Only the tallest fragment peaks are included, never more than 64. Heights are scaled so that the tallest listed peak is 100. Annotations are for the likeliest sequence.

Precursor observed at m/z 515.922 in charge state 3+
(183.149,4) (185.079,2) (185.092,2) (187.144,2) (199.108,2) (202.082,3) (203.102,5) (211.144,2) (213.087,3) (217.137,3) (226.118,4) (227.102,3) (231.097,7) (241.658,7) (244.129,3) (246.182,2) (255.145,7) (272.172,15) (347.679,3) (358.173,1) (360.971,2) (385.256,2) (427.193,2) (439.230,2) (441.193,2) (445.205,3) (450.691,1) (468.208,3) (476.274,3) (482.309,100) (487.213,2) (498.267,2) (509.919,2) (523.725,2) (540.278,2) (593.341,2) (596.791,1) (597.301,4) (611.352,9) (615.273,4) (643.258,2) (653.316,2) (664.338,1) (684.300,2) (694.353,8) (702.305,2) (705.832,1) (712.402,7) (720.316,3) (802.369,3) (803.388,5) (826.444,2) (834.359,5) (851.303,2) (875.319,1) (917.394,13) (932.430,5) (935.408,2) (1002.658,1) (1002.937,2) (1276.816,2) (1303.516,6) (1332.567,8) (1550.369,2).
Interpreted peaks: 272.172 is y2 +PR, 385.256 is y3 +I, 482.309 is y4 +P, 241.658 is y4^2, 611.352 is y5 +E, 712.402 is y6 +T, 826.444 is y7 +N, 244.129 is b2 +DK, 358.173 is b3 +N, 445.205 is b4 +S, 720.316 is b7 +STS, 834.359 is b8 +N, 935.408 is b9 +T, 468.208 is b9^2, 255.145 is y2-17, 593.341 is y5-18, 226.118 is b2-18, 227.102 is b2-17, 427.193 is b4-18, 615.273 is b6-18, 702.305 is b7-18, 917.394 is b9-18, 523.725 is b10-18^2, 509.919 is parent-18^3, 183.149 is internal-PI-28, 202.082 is internal-NS, 203.102 is internal-TE-28, 211.144 is internal-PI, 213.087 is internal-TE-18, 231.097 is internal-TE
Suggested sequence: DKNSSTSNTEPIPR (confidence 99%)
Modified residues: none
Monoisotopic mass: 1544.7431 Da
Cleavages seen: 9 of 13
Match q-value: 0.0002
Protein's organism: Saccharomyces cerevisiae
Precursor neutral mass: 1544.744 Da

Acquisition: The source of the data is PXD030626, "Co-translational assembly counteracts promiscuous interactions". Organism(s): Saccharomyces cerevisiae. Conditions of this sample: material: affinity pull-down eluate. The proteins were cleaved with trypsin. For these measurements the instrument was Orbitrap Fusion Lumos. Note that fragments of known charge are reported as if singly charged.